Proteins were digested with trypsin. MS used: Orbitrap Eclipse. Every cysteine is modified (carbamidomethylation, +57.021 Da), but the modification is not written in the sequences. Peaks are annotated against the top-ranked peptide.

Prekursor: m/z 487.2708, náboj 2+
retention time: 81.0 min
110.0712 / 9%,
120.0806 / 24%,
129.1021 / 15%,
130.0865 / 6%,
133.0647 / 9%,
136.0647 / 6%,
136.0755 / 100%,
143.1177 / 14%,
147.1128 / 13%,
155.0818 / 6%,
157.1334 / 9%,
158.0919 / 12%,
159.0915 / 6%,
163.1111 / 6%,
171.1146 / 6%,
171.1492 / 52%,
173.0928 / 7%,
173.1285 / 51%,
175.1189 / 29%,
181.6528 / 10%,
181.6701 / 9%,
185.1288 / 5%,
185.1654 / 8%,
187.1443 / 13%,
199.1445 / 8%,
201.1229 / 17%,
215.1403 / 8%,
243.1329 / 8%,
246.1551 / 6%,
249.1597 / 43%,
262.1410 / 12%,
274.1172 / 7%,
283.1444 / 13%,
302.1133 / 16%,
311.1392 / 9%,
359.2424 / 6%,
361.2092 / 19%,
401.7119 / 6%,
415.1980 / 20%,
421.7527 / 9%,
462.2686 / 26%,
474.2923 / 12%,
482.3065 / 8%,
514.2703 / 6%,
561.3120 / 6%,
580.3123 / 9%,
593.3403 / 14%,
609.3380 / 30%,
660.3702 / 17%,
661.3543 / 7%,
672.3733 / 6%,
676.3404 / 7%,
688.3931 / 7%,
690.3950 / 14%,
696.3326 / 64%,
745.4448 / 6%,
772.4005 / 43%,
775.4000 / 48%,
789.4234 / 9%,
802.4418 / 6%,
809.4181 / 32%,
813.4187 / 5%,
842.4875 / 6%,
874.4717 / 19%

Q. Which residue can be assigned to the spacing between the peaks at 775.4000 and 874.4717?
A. The gap comes to 99.0717. The residue that fits is valine (V), residue mass 99.0684.

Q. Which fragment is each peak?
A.
m/z 147.1128: y(1) +K
m/z 262.1410: y(2) +D
m/z 361.2092: y(3) +V
m/z 474.2923: y(4) +L
m/z 660.3702: y(5) +W
m/z 775.4000: y(6) +D
m/z 874.4717: y(7) +V
m/z 199.1445: b(2) +VV
m/z 129.1021: y(1)-H2O
m/z 130.0865: y(1)-NH3
m/z 809.4181: b(7)-H2O
m/z 171.1492: a(2)
m/z 415.1980: internal DWL
m/z 514.2703: internal VDWL
m/z 159.0915: imm. W

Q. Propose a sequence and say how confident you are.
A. VVDWLVDK
Confidence: 99%

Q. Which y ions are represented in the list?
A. y1, y2, y3, y4, y5, y6 and y7.